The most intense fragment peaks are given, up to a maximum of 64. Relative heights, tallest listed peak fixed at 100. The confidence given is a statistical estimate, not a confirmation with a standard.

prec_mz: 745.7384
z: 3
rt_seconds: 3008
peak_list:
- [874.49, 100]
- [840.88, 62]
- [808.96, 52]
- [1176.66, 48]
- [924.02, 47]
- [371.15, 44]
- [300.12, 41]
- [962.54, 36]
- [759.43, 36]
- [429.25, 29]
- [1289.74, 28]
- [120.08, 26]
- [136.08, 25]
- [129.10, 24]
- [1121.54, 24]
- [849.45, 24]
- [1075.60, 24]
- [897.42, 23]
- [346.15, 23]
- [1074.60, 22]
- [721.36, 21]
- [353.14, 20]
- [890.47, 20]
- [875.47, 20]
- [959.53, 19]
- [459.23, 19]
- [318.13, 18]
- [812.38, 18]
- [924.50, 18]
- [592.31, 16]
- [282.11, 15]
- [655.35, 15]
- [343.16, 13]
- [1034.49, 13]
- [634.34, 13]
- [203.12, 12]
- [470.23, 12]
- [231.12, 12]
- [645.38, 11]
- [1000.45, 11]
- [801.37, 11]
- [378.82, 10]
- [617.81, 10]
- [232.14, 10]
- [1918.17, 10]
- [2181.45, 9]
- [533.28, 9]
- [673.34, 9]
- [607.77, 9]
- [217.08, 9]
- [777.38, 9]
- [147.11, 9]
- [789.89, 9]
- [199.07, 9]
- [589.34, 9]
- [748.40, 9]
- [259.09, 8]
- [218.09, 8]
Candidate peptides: {"ESTAVMVDIITILKEYPNAK": "99%"}
Theoretical neutral mass: 2234.1868 Da
Precursor error: +2.9 ppm
Bond coverage: 15 of 19
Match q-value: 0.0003
Protein: OmpA/MotB domain protein (Celly_1243, F0RGP2)
Position in protein: 360-379
Organism: Cellulophaga lytica
Peak assignments: 129.10 = y1-H2O, 136.08 = immonium Y, 147.11 = y1, 199.07 = b2-H2O, 203.12 = int. VM-CO, 217.08 = b2, 231.12 = int. VM, 300.12 = b3-H2O, 318.13 = b3, 371.15 = b4-H2O, 429.25 = y4, 459.23 = int. MVDI, 470.23 = b5-H2O, 592.31 = y5, 645.38 = y11^2+, 721.36 = y6, 759.43 = y13^2+, 808.96 = y14^2+, 849.45 = y7, 874.49 = y15^2+, 924.02 = y16^2+, 959.53 = y17^2+, 962.54 = y8, 1075.60 = y9, 1176.66 = y10, 1289.74 = y11

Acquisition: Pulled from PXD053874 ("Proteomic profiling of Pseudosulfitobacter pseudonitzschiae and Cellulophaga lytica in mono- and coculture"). The study covers Cellulophaga lytica and Pseudosulfitobacter pseudonitzschiae. Experimental condition: material: cells from agar colonies; medium: RMAR agar (1.2% agar). Protease: trypsin. Tandem mass spectra were obtained on Orbitrap Exploris 480 by means of HCD fragmentation.